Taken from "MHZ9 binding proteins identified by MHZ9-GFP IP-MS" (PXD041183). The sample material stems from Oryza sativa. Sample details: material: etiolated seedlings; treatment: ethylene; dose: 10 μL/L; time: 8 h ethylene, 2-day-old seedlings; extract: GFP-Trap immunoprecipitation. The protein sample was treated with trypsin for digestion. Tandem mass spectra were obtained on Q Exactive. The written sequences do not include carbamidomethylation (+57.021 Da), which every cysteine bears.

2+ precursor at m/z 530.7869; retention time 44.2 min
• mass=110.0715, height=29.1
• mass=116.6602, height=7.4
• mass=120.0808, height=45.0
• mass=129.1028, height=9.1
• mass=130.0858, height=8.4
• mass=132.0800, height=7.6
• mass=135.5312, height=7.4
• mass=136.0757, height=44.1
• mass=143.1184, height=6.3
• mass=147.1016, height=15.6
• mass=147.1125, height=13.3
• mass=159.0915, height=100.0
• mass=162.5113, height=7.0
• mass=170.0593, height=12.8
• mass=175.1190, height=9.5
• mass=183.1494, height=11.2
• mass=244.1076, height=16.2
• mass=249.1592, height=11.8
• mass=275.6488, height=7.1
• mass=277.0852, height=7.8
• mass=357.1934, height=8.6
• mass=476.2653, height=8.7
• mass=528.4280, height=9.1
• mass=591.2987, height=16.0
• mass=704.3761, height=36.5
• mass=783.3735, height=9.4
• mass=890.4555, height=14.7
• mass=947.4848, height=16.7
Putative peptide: LGWIDESIK
Reliability: high
Alternative assignments: none
Mods: none | Elemental formula: C49H77N11O15 | Monoisotopic mass: 1059.5601 Da | Precursor mass error: -0.8 ppm | Share of listed intensity explained: 53% | Protein match: 3-dehydroquinate synthase, chloroplastic (Os09g0539100, A3C117) | Residues whose order the peaks leave open: E6-I8
Peak identities:
• mass=110.0715, height=29.1 <?>
• mass=116.6602, height=7.4 <?>
• mass=120.0808, height=45.0 <?>
• mass=129.1028, height=9.1 <y1-18>
• mass=130.0858, height=8.4 <y1-17>
• mass=132.0800, height=7.6 <?>
• mass=135.5312, height=7.4 <?>
• mass=136.0757, height=44.1 <?>
• mass=143.1184, height=6.3 <a2>
• mass=147.1016, height=15.6 <?>
• mass=147.1125, height=13.3 <y1>
• mass=159.0915, height=100.0 <imm(W)>
• mass=162.5113, height=7.0 <?>
• mass=170.0593, height=12.8 <?>
• mass=175.1190, height=9.5 <?>
• mass=183.1494, height=11.2 <?>
• mass=244.1076, height=16.2 <internal GW>
• mass=249.1592, height=11.8 <?>
• mass=275.6488, height=7.1 <?>
• mass=277.0852, height=7.8 <?>
• mass=357.1934, height=8.6 <b3>
• mass=476.2653, height=8.7 <y4>
• mass=528.4280, height=9.1 <?>
• mass=591.2987, height=16.0 <y5>
• mass=704.3761, height=36.5 <y6>
• mass=783.3735, height=9.4 <b7-18>
• mass=890.4555, height=14.7 <y7>
• mass=947.4848, height=16.7 <y8>